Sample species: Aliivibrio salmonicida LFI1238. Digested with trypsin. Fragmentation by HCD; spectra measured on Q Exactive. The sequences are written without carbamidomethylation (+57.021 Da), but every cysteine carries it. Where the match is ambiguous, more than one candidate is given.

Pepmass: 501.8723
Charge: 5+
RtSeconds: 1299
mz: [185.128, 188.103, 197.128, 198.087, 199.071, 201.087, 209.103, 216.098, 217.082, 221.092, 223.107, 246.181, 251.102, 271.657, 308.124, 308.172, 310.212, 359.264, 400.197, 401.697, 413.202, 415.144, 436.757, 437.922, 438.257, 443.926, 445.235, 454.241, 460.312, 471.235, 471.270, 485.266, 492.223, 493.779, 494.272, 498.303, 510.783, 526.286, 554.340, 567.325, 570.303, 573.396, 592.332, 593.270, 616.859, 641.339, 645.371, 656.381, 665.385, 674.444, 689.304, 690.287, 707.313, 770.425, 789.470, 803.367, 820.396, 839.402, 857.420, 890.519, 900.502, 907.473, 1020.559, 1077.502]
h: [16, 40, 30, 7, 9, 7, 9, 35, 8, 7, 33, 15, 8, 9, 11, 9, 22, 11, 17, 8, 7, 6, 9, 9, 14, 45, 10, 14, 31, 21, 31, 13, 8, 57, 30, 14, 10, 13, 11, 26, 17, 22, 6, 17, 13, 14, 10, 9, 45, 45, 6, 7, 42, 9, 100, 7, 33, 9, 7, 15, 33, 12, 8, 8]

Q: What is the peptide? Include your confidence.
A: YVHAVAESYGVPVILHTDHAAKK
Assignment confidence: 0.99

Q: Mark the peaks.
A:
554.340 y5
907.473 y8
454.241 y8^2+
1020.559 y9
510.783 y9^2+
567.325 y10^2+
616.859 y11^2+
665.385 y12^2+
443.926 y12^3+
400.197 b3
471.235 b4
570.303 b5
641.339 b6
857.420 b8
1077.502 b10
445.235 y8-18^2+
656.381 y12-18^2+
839.402 b8-18
308.124 int(SYG)
308.172 int(VHA)
310.212 int(PVI)
Probable co-eluting peptide: NTDTITLVK, 2+, precursor 502.79. Ions: b2 216.098, y2 246.181, y3 359.264, y4 460.312, y5 573.396, y6 674.444, y7 789.470, y8 890.519